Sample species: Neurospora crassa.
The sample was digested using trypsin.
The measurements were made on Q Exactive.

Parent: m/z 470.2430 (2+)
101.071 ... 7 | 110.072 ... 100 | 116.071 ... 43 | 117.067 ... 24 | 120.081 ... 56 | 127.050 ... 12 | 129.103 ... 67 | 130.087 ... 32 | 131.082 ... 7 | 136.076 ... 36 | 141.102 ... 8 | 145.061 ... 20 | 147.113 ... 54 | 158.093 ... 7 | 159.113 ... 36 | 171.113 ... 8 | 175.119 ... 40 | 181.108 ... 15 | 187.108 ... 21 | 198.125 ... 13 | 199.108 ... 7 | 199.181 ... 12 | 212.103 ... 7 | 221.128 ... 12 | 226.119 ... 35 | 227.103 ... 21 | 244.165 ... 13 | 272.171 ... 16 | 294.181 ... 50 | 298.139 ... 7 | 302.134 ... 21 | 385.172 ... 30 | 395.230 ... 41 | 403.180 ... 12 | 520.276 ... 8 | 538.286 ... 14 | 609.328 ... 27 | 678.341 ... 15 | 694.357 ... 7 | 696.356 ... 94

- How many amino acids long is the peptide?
  Residues: 9.

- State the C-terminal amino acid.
  Lysine, K.

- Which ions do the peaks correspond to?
  y1 +K (147.113); y2 +F (294.181); y3 +T (395.230); y4 +E(me) (538.286); y5 +A (609.328); y6 +S (696.356); b2 +GS (145.061); y1-H2O (129.103); y1-NH3 (130.087); y4-H2O (520.276); y6-H2O (678.341); b2-H2O (127.050); b3-H2O (226.119); a2 (117.067); internal SV-CO (159.113); internal SV (187.108); internal SAE(me) (302.134); internal SAE(me)T (403.180); immonium F (120.081)

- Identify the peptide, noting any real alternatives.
  * GSVSAE(me)TFK: 0.90